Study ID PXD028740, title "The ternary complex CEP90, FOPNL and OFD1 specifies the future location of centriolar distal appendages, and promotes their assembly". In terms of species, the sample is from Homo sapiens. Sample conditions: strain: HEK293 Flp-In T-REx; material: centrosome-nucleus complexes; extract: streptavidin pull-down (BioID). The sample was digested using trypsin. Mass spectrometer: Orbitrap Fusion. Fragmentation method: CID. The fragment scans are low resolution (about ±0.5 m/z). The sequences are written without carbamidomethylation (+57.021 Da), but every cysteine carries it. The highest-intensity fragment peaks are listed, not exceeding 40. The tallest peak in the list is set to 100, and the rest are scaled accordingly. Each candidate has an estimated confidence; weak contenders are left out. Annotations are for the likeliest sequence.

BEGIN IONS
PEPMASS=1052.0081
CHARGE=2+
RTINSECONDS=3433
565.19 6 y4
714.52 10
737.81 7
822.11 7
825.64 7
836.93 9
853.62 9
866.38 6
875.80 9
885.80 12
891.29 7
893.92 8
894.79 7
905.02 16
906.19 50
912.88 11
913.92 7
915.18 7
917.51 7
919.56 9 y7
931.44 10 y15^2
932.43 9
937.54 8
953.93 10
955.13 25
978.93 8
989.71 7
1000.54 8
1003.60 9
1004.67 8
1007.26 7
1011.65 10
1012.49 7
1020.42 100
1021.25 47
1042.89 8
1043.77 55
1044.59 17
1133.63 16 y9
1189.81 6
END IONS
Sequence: LKEADEM(+15.99)HTLLQLECEK
Confidence: strong
Lower-ranked matches: n/a
Modified residues: oxidation on M7
Calculated monoisotopic mass: 2102.0024 Da
Precursor mass error: -0.4 ppm
Matched intensity: 7%
Cleavages seen: 4 of 16
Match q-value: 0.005
Protein: Kinectin (KTN1, Q86UP2)
Position in protein: 1122-1138
Organism: Homo sapiens